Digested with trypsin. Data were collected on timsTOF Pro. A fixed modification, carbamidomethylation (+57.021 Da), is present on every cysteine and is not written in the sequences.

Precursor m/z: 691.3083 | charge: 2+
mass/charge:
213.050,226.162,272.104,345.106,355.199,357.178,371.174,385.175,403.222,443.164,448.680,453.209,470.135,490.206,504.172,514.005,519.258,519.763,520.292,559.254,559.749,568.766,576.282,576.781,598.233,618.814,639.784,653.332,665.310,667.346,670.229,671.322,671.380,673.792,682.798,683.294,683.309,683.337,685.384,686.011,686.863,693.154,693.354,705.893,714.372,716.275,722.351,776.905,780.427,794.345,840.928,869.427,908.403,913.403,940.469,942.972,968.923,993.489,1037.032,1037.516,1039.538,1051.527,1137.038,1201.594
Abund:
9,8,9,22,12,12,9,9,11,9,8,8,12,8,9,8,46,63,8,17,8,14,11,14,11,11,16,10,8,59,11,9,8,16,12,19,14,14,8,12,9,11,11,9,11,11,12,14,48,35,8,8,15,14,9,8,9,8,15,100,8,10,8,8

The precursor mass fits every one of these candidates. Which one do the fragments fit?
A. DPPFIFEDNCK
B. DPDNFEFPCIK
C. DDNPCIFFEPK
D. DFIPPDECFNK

Candidate C: DDNPCIFFEPK.

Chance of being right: 99%
Ions assigned: 667.346 y5 | 780.427 y6 | 940.469 y7 | 1037.516 y8 | 519.258 y8 2+ | 576.282 y9 2+ | 345.106 b3 | 355.199 y3-H2O | 213.050 b2-H2O | 682.798 precursor-NH3 2+ | 371.174 int. PCI | 665.310 int. PCIFF | 576.781 y9 2+ M+1 | 683.294 precursor-NH3 2+ M+1